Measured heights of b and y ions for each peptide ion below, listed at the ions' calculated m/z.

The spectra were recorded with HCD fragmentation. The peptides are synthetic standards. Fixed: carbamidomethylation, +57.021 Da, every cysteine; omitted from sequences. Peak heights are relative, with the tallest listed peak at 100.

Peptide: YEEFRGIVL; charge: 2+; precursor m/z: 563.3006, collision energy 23
132.102 : 26 = y1
231.170 : 50 = y2
293.113 : 47 = b2
422.156 : 7 = b3
448.219 : 19 = b7++
497.753 : 45 = b8++
557.377 : 6 = y5
704.445 : 19 = y6
725.325 : 7 = b5
833.488 : 74 = y7
895.431 : 100 = b7
962.531 : 20 = y8
994.499 : 45 = b8

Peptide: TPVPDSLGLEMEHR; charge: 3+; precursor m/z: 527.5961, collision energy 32
156.593 : 2 = y2++
175.119 : 17 = y1
199.108 : 27 = b2
286.634 : 5 = y4++
298.176 : 15 = b3
312.178 : 23 = y2
351.155 : 5 = y5++
407.697 : 3 = y6++
436.208 : 6 = y7++
441.220 : 15 = y3
492.750 : 4 = y8++
510.256 : 3 = b5
536.266 : 12 = y9++
572.261 : 37 = y4
593.780 : 7 = y10++
597.288 : 11 = b6
642.306 : 100 = y11++
701.304 : 39 = y5
710.372 : 1 = b7
740.367 : 1 = y13++
767.393 : 12 = b8
814.388 : 10 = y6
871.409 : 41 = y7
880.477 : 3 = b9
984.493 : 5 = y8
1009.520 : 3 = b10
1071.525 : 11 = y9
1186.552 : 8 = y10
1283.605 : 3 = y11

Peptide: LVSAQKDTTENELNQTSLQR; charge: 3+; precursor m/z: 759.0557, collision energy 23
175.119 : 17 = y1
213.160 : 60 = b2
300.192 : 9 = b3
303.178 : 21 = y2
366.704 : 4 = y6++
371.229 : 4 = b4
416.262 : 15 = y3
423.725 : 15 = y7++
480.267 : 13 = y8++
499.287 : 8 = b5
503.294 : 46 = y4
537.277 : 7 = b10++
544.788 : 2 = y9++
594.299 : 13 = b11++
601.810 : 8 = y10++
604.341 : 68 = y5
658.820 : 83 = b12++
666.331 : 4 = y11++
715.362 : 28 = b13++
716.855 : 4 = y12++
732.400 : 43 = y6
742.409 : 4 = b7
772.384 : 11 = b14++
836.413 : 19 = b15++
843.457 : 6 = b8
846.443 : 100 = y7
886.937 : 9 = b16++
888.940 : 6 = y15++
944.505 : 10 = b9
952.969 : 5 = y16++
959.527 : 34 = y8
988.488 : 5 = y17++
1032.004 : 68 = y18++
1073.547 : 15 = b10
1081.538 : 3 = y19++
1088.569 : 6 = y9
1187.590 : 6 = b11
1202.612 : 7 = y10
1316.633 : 13 = b12
1429.717 : 7 = b13
1543.760 : 2 = b14

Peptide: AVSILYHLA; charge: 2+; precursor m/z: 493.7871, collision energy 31
171.113 : 76 = b2
203.139 : 14 = y2
258.145 : 29 = b3
340.198 : 100 = y3
503.261 : 39 = y4
616.345 : 60 = y5
816.461 : 96 = y7

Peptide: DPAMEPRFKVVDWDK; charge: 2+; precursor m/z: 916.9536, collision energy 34
147.113 : 100 = y1
213.087 : 67 = b2
262.140 : 83 = y2
284.124 : 89 = b3
415.165 : 15 = b4
448.219 : 46 = y3
544.207 : 12 = b5
563.246 : 17 = y4
635.834 : 16 = b11++
662.314 : 13 = y5
786.387 : 10 = b13++
859.440 : 24 = y14++
889.478 : 15 = y7

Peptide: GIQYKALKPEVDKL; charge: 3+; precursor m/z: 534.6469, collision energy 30
132.102 : 19 = y1
171.113 : 31 = b2
260.197 : 19 = y2
299.171 : 38 = b3
331.187 : 1 = b6++
350.697 : 100 = y6++
375.224 : 9 = y3
414.745 : 8 = y7++
451.777 : 1 = b8++
462.235 : 8 = b4
471.287 : 2 = y8++
474.292 : 10 = y4
500.303 : 3 = b9++
506.806 : 11 = y9++
564.824 : 1 = b10++
570.853 : 19 = y10++
590.330 : 3 = b5
603.335 : 8 = y5
614.358 : 1 = b11++
652.385 : 43 = y11++
661.367 : 17 = b6
671.872 : 19 = b12++
700.388 : 65 = y6
716.414 : 44 = y12++
735.919 : 19 = b13++
774.451 : 25 = b7
828.483 : 7 = y7
902.546 : 8 = b8
941.567 : 4 = y8
1012.604 : 8 = y9
1140.699 : 2 = y10
1227.710 : 1 = b11

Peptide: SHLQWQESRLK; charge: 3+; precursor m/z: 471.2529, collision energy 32
147.113 : 8 = y1
225.098 : 100 = b2
233.624 : 1 = b4++
252.169 : 7 = y4++
260.197 : 3 = y2
316.690 : 2 = y5++
326.664 : 10 = b5++
338.182 : 47 = b3
380.719 : 2 = y6++
390.693 : 1 = b6++
416.298 : 4 = y3
455.214 : 1 = b7++
466.241 : 58 = b4
473.759 : 8 = y7++
503.330 : 43 = y4
537.788 : 4 = y8++
594.330 : 16 = y9++
632.373 : 74 = y5
652.320 : 12 = b5
662.860 : 2 = y10++
760.431 : 23 = y6
780.379 : 2 = b6
909.421 : 1 = b7
946.510 : 13 = y7
1074.569 : 1 = y8

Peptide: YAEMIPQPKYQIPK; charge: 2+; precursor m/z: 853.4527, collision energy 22
235.108 : 4 = b2
244.166 : 46 = y2
357.250 : 2 = y3
364.150 : 15 = b3
485.308 : 1 = y4
495.191 : 32 = b4
549.819 : 16 = y9++
606.361 : 6 = y10++
608.275 : 37 = b5
648.372 : 1 = y5
671.881 : 8 = y11++
705.328 : 1 = b6
731.874 : 2 = b12++
736.403 : 7 = y12++
771.921 : 2 = y13++
833.386 : 4 = b7
873.519 : 12 = y7
1001.578 : 2 = y8
1098.631 : 100 = y9
1211.715 : 5 = y10
1342.755 : 2 = y11
1349.656 : 3 = b11
1462.740 : 26 = b12

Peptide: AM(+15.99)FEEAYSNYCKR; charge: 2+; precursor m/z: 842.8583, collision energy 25
175.119 : 25 = y1
219.080 : 49 = b2
303.214 : 8 = y2
366.148 : 29 = b3
463.245 : 19 = y3
495.191 : 23 = b4
595.767 : 6 = y9++
624.233 : 16 = b5
626.308 : 17 = y4
660.288 : 14 = y10++
695.271 : 22 = b6
733.822 : 100 = y11++
740.351 : 21 = y5
807.340 : 18 = y12++
827.383 : 89 = y6
858.334 : 8 = b7
990.446 : 86 = y7
1061.483 : 79 = y8
1190.526 : 67 = y9
1222.472 : 3 = b10
1319.568 : 36 = y10
1466.637 : 57 = y11

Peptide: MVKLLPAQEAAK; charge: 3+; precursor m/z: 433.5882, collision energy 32
145.097 : 1 = y3++
147.113 : 70 = y1
218.150 : 44 = y2
231.116 : 24 = b2
236.651 : 3 = b4++
273.648 : 2 = y5++
289.187 : 59 = y3
293.193 : 2 = b5++
341.720 : 7 = b6++
357.693 : 100 = y7++
359.211 : 19 = b3
377.238 : 2 = b7++
414.235 : 2 = y8++
418.230 : 56 = y4
472.295 : 70 = b4
505.789 : 1 = b9++
534.824 : 9 = y10++
546.288 : 51 = y5
584.358 : 1 = y11++
585.379 : 40 = b5
617.325 : 82 = y6
682.432 : 1 = b6
714.378 : 82 = y7
753.469 : 5 = b7
827.462 : 12 = y8
881.528 : 1 = b8
940.546 : 11 = y9

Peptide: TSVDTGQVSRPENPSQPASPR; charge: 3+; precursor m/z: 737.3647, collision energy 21
189.087 : 27 = b2
264.150 : 6 = y5++
272.172 : 3 = y2
288.155 : 9 = b3
359.204 : 1 = y3
403.182 : 23 = b4
420.222 : 18 = y8++
477.244 : 5 = y9++
504.230 : 17 = b5
516.259 : 14 = b10++
527.294 : 39 = y5
561.251 : 3 = b6
590.291 : 25 = y11++
629.307 : 3 = b12++
655.352 : 9 = y6
668.342 : 29 = y12++
686.329 : 13 = b13++
689.310 : 10 = b7
711.858 : 94 = y13++
734.855 : 3 = b14++
742.384 : 5 = y7
761.392 : 57 = y14++
778.371 : 6 = b15++
788.378 : 16 = b8
825.421 : 26 = y15++
839.437 : 16 = y8
842.400 : 17 = b16++
853.932 : 87 = y16++
875.411 : 5 = b9
904.456 : 58 = y17++
926.445 : 1 = b18++
953.480 : 11 = y9
961.969 : 100 = y18++
969.961 : 2 = b19++
1011.504 : 38 = y19++
1031.512 : 13 = b10
1055.020 : 3 = y20++
1179.575 : 9 = y11
1257.607 : 2 = b12
1371.650 : 6 = b13
1683.793 : 1 = b16

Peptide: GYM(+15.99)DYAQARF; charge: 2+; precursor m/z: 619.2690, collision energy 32
166.086 : 8 = y1
221.092 : 26 = b2
322.187 : 13 = y2
368.127 : 12 = b3
393.224 : 25 = y3
483.154 : 7 = b4
509.227 : 3 = y8++
521.283 : 38 = y4
592.320 : 88 = y5
646.218 : 2 = b5
755.383 : 69 = y6
870.410 : 100 = y7
1017.446 : 21 = y8